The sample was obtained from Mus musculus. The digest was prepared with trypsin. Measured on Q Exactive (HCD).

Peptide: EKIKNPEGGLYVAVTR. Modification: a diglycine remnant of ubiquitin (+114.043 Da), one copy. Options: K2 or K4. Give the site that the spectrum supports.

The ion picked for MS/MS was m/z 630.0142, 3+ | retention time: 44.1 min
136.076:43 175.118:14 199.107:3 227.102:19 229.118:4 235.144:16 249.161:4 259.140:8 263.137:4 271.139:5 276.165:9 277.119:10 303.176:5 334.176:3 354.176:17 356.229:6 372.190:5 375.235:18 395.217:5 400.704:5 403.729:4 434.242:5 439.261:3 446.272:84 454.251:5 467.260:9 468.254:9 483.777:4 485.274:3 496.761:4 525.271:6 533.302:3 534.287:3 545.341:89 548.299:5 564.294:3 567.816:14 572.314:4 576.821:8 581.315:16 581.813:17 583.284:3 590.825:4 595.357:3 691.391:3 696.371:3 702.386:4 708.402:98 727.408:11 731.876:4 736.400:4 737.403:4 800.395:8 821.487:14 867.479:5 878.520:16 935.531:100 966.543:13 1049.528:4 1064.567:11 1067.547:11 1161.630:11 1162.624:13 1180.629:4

K2 is the modified position, so the peptide reads EK(gg)IKNPEGGLYVAVTR. Compatible with b2 at 372.190, b3 at 485.274 and y13 2+ at 702.386: K2. Not compatible: K4.

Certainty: 99%
Matched peaks: 136.076 imm. Y, 175.118 y1, 199.107 int(PE-CO), 227.102 int(PE), 235.144 int(YV-CO), 259.140 y2-NH3, 263.137 int(YV), 276.165 y2, 334.176 int(GLY), 354.176 b2-H2O, 356.229 int(K(gg)I), 372.190 b2, 375.235 y3, 403.729 b6-H2O 2+, 446.272 y4, 467.260 b3-H2O, 468.254 b3-NH3, 485.274 b3, 496.761 b8-H2O 2+, 525.271 b9-H2O 2+, 545.341 y5, 572.314 y11-H2O 2+, 581.315 y11 2+, 581.813 b10-H2O 2+, 590.825 b10 2+, 595.357 b4-H2O, 702.386 y13 2+, 708.402 y6, 727.408 b5, 821.487 y7, 878.520 y8, 935.531 y9, 1049.528 b9-H2O, 1064.567 y10, 1067.547 b9, 1161.630 y11, 1162.624 b10-H2O, 1180.629 b10